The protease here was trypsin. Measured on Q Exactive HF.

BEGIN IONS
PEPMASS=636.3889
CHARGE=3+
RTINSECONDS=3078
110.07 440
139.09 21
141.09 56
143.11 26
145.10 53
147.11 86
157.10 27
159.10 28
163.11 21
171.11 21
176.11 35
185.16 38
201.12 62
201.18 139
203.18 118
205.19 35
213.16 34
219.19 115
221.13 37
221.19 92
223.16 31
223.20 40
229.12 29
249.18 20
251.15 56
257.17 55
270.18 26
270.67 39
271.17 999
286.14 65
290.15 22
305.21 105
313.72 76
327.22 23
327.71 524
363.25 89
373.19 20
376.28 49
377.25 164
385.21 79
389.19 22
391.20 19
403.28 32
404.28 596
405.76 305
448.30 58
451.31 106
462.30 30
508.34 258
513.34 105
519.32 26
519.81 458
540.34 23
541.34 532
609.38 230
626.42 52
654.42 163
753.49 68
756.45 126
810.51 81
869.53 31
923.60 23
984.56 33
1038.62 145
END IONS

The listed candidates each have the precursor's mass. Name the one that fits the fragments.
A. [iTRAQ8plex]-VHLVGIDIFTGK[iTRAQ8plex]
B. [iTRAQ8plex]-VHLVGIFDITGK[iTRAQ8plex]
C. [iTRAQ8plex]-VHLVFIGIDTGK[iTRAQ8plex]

A, namely [iTRAQ8plex]-VHLVGIDIFTGK[iTRAQ8plex].

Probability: 99%
Explained peaks: 110.07 is immonium H, 157.10 is internal VG, 171.11 is internal GI, 185.16 is internal LV-CO, 201.12 is internal ID-CO, 213.16 is internal LV, 223.16 is internal HL-CO, 229.12 is internal ID, 251.15 is internal HL, 270.18 is internal LVG, 271.17 is b2++, 286.14 is internal GID, 305.21 is cleaved tag, 327.71 is b3++, 376.28 is a1, 377.25 is b4++, 385.21 is internal VGID, 404.28 is b1, 405.76 is b5++, 451.31 is y1, 462.30 is b6++, 508.34 is y2, 513.34 is a2, 519.81 is b7++, 541.34 is b2, 609.38 is y3, 626.42 is a3, 654.42 is b3, 753.49 is b4, 756.45 is y4, 810.51 is b5, 869.53 is y5, 923.60 is b6, 984.56 is y6, 1038.62 is b7